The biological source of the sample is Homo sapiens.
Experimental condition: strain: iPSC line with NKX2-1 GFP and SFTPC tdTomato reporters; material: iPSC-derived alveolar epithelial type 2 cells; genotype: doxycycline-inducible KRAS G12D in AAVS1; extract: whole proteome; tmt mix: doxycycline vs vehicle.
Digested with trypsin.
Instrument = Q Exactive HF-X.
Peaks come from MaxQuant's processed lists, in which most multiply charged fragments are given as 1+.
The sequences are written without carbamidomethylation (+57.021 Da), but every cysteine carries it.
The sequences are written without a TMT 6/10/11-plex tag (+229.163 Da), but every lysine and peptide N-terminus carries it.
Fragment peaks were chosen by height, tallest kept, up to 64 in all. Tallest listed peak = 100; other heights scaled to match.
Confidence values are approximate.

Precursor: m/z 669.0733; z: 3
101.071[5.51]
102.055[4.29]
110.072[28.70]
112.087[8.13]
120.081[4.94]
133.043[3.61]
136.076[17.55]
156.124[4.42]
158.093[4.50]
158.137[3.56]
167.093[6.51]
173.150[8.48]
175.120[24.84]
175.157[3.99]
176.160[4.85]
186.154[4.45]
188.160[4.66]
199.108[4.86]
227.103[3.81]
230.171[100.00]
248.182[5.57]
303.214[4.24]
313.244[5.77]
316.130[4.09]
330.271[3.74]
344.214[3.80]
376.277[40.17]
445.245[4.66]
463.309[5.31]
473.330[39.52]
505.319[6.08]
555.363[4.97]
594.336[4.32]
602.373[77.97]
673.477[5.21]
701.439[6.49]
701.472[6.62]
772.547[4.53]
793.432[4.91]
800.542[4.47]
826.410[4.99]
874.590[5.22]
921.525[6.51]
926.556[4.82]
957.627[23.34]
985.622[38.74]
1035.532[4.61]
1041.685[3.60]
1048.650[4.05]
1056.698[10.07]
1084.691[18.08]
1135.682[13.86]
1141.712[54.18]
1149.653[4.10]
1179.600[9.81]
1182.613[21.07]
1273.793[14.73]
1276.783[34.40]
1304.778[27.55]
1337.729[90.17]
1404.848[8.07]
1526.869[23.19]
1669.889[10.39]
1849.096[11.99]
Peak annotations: y(1) (376.277), y(2) (505.319), y(3) (602.373), y(4) (701.439), y(6) (921.525), b(1) (344.214), b(2) (701.472), b(3) (800.542), b(5) (985.622), b(6) (1084.691), b(7) (1141.712), b(8) (1304.778), y(9)-H2O++ (594.336), a(2) (673.477), a(3) (772.547), a(5) (957.627), a(6) (1056.698), a(8) (1276.783), immonium Q (101.071), immonium E (102.055), immonium Y (136.076), intact tag (230.171)
Match: NKVGQVGYVPEK [high]
Modified residues: only the fixed ones
Error: +0.2 ppm
Bonds covered: 10 of 11
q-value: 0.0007
Source protein: F-BAR and double SH3 domains protein 2 (FCHSD2, O94868)
Taxon: Homo sapiens
Residues whose order the peaks leave open: G4-Q5